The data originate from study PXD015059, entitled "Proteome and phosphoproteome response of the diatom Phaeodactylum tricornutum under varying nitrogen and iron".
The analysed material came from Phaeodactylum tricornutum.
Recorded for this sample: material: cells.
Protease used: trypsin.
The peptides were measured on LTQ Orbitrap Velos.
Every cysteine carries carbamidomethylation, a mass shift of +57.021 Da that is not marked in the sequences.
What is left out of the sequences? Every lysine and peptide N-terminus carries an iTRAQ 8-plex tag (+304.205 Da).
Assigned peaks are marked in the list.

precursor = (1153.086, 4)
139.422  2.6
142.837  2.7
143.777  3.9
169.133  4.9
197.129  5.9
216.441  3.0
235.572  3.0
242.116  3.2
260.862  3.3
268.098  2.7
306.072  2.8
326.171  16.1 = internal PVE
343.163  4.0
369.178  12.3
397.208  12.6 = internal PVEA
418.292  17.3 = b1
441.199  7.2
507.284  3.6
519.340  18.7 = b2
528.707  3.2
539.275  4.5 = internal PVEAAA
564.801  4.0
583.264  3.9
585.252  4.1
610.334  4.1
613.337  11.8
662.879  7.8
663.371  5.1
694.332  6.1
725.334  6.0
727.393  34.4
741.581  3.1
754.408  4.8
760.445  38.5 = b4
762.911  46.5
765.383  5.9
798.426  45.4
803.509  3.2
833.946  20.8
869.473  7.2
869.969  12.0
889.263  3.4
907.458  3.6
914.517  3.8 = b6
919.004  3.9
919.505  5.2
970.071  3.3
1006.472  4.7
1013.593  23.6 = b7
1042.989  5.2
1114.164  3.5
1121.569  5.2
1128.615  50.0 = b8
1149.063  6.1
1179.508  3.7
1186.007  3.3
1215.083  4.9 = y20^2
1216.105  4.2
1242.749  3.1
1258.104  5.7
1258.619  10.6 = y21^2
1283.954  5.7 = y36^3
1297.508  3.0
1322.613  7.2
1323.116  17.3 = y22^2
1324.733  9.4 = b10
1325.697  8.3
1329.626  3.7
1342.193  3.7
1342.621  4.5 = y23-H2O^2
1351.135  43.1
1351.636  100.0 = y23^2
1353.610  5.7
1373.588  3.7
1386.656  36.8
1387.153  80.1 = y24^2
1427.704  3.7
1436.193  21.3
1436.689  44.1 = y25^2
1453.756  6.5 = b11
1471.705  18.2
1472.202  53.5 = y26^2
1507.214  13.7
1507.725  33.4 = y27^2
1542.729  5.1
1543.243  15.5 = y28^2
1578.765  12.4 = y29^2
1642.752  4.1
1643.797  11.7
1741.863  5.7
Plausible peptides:
1. ITP(+15.99)QPGVDPVEAAAAVAGESSTATWTVVWTDLLTACERYR: 35%